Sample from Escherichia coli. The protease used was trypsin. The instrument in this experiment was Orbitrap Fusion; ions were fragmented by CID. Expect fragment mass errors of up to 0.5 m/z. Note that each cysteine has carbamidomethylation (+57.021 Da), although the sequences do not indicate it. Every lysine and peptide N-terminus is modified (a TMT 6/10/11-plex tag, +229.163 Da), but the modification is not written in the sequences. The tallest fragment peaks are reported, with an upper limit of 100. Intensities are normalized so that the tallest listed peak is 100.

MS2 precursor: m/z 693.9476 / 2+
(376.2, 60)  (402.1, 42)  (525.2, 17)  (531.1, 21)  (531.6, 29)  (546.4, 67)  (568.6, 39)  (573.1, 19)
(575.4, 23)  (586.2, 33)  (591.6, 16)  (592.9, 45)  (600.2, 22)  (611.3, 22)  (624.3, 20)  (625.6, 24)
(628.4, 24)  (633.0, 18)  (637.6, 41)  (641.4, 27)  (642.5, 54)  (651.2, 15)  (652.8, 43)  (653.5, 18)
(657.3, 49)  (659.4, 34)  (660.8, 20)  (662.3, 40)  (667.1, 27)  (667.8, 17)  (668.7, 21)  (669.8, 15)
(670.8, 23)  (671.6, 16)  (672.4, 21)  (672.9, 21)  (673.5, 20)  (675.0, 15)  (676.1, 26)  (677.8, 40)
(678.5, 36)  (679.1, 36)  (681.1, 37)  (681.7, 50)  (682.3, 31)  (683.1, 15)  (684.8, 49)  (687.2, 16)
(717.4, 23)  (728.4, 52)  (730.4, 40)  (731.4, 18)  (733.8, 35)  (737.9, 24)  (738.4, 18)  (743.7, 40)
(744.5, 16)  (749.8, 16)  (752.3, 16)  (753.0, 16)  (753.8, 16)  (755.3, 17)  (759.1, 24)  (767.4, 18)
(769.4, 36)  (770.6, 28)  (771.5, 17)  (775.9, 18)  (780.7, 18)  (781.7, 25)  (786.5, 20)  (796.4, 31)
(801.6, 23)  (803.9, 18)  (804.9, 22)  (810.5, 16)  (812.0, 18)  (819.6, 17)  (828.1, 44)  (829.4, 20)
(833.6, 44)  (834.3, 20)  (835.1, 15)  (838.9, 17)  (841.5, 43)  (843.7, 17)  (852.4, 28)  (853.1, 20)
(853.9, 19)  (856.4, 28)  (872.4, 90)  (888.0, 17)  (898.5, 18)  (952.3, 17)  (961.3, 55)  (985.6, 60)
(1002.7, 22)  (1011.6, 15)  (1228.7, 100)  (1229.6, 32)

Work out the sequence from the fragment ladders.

The 2+ precursor at m/z 693.9476 corresponds to a neutral mass of 1385.881 Da.

y-ion series, C-terminus onward, starting at 19.018 (water plus a proton):
y1 376.2: +357.2 = K(+229.16)
y3 546.4: +170.2 = possibly A + V, or G + L/I (order not shown)
y4 659.4: +113.0 = L/I
y5 730.4: +71.0 = A
y6 801.6: +71.2 = A
y7 872.4: +70.8 = A
y8 985.6: +113.2 = L/I
From the last y ion to the whole peptide (MH+): 401.3 = possibly A + T, or D + G, after taking off the terminal +229.16 (order not shown)

b series | from N-terminus | start H+ (1.007):
b2 402.1: +401.1 = possibly A + T, or D + G, after taking off the terminal +229.16 (order not shown)
b4 586.2: +184.1 = possibly A + L/I, or P + S (order not shown)
b5 657.3: +71.1 = A
b6 728.4: +71.1 = A
b7 841.5: +113.1 = L/I
b8 898.5: +57.0 = G
b9 1011.6: +113.1 = L/I
How far from the last b ion to MH+ minus water? 357.3 = K(+229.16)

Reading, N- to C-terminus: <gap 401.1>LAAALGLK (unresolved stretches are given as masses). L stands for leucine or isoleucine, which have the same mass.

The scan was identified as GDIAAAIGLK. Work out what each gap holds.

[+229.1629]-GD accounts for the 401.1 gap (calc. 401.211).
The peptide's calculated mass is 1385.865 Da.

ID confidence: 0.99
Ion assignments:
376.2: y1
546.4: y3
659.4: y4
730.4: y5
801.6: y6
872.4: y7
985.6: y8
402.1: b2
586.2: b4
657.3: b5
728.4: b6
841.5: b7
898.5: b8
1011.6: b9
684.8: precursor-H2O++
731.4: y5 iso1